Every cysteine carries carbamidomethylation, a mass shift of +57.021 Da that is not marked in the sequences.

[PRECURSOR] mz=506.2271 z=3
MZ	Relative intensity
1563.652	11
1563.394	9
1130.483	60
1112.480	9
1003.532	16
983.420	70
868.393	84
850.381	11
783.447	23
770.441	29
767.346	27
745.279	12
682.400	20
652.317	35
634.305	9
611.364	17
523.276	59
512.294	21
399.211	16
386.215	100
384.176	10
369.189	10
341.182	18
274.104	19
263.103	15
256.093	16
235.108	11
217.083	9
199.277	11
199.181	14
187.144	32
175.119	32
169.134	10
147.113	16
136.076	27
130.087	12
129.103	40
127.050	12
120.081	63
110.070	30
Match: GDTIFDTDEHPNR
Estimated confidence: 99%
Competing matches: -
Monoisotopic mass: 1515.6590 Da
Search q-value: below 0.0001
From protein: Acetyl-CoA C-acetyltransferase (atoB, A0A0B7GYD1)
Observed mass: 1515.659 Da
Residues whose order the peaks leave open: G1-T3, P11-N12
Fragment ions:
- 110.07: immonium H
- 120.08: immonium F
- 175.12: y1
- 217.08: int DT
- 235.11: int FD-CO
- 256.09: b3-H2O
- 263.10: int FD
- 274.10: b3
- 369.19: y3-NH3
- 384.18: y6++
- 386.22: y3
- 523.28: y4
- 634.31: y5-H2O
- 652.32: y5
- 767.35: y6
- 850.38: y7-H2O
- 868.39: y7
- 983.42: y8
- 1112.48: y9-H2O
- 1130.48: y9

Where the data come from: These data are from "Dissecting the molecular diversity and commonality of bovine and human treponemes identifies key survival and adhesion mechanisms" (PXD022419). The sample: organism: Treponema phagedenis; material: cell pellet. Protease: trypsin. Instrument used: Q Exactive.